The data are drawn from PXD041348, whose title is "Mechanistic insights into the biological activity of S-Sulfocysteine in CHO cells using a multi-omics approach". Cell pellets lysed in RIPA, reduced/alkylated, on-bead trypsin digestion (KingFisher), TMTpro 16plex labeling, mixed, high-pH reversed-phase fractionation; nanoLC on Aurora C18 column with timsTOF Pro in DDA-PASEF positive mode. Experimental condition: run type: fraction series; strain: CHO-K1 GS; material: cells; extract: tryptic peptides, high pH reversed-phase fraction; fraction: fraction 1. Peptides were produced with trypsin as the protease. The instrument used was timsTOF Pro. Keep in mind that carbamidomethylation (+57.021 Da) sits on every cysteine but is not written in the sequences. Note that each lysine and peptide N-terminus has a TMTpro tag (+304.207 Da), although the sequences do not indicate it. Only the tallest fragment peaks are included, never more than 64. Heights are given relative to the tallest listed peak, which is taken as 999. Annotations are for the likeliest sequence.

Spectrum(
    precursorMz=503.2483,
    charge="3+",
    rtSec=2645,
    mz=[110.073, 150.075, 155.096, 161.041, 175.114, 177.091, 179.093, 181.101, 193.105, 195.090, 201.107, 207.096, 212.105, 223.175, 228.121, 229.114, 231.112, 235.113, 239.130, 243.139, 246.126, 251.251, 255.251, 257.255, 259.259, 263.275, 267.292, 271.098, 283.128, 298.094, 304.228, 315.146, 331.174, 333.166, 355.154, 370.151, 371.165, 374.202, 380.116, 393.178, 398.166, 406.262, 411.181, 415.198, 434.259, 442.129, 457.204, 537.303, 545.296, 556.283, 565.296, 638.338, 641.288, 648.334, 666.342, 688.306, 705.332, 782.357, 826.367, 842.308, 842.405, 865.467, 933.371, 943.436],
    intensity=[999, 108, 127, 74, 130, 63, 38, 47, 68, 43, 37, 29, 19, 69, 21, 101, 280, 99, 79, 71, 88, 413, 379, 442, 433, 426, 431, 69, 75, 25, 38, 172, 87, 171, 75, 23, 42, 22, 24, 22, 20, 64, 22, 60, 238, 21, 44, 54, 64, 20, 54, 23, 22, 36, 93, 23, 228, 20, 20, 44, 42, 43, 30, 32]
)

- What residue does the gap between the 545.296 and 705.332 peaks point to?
  A residue mass of 160.031, that of cysteine (C) with carbamidomethylation, matches the observed gap of 160.036.

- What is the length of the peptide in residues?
  Number of residues: 9.

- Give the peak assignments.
  immonium H at 110.073, b1 at 434.259, y5 at 705.332, b3 at 666.342, y4 at 545.296, a1 at 406.262, a2 at 537.303, b2 at 565.296, b3-H2O at 648.334, y7 at 943.436, int. MTH at 370.151, y5-NH3 at 688.306, int. HCI at 411.181

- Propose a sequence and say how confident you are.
  EMTHCIQER - very high, 99%

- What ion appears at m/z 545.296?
  The ion observed at m/z 545.296 is y4. It represents the last 4 residues (IQER), charge 1+.

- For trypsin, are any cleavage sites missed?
  No missed cleavages.

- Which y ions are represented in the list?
  y4, y5 and y7.

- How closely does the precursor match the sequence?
  The calculated m/z comes out at 503.2487, for an error of -0.9 ppm.